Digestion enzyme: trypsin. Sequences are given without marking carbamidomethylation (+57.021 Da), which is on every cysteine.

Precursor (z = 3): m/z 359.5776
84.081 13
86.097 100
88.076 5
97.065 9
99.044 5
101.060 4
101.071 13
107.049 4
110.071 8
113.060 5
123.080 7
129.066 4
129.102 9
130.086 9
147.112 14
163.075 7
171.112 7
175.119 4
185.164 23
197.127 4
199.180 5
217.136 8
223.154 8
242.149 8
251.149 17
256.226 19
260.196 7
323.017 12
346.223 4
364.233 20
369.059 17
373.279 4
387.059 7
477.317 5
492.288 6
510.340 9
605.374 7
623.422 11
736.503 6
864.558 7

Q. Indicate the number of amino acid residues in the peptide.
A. The peptide has 10 residues.

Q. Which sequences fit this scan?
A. VLGALLHILK [confident, 99%]

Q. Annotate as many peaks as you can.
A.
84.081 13 imm(K-17)
86.097 100 imm(L/I)
88.076 5 n/a
97.065 9 n/a
99.044 5 n/a
101.060 4 n/a
101.071 13 internal GA-28
107.049 4 n/a
110.071 8 imm(H)
113.060 5 n/a
123.080 7 n/a
129.066 4 internal GA
129.102 9 y1-18
130.086 9 y1-17
147.112 14 y1
163.075 7 n/a
171.112 7 internal LG
175.119 4 n/a
185.164 23 a2
197.127 4 n/a
199.180 5 n/a
217.136 8 n/a
223.154 8 internal LH-28
242.149 8 internal LGA
251.149 17 internal LH
256.226 19 n/a
260.196 7 y2
323.017 12 n/a
346.223 4 n/a
364.233 20 internal LLH
369.059 17 n/a
373.279 4 y3
387.059 7 n/a
477.317 5 internal LLHI
492.288 6 n/a
510.340 9 y4
605.374 7 n/a
623.422 11 y5
736.503 6 y6
864.558 7 y8

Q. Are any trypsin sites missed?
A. No, none.

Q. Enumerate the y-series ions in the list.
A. y1, y2, y3, y4, y5, y6 and y8.

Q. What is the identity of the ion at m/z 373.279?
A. The identity of the m/z 373.279 peak is y3: the last 3 residues (ILK), charge 1+.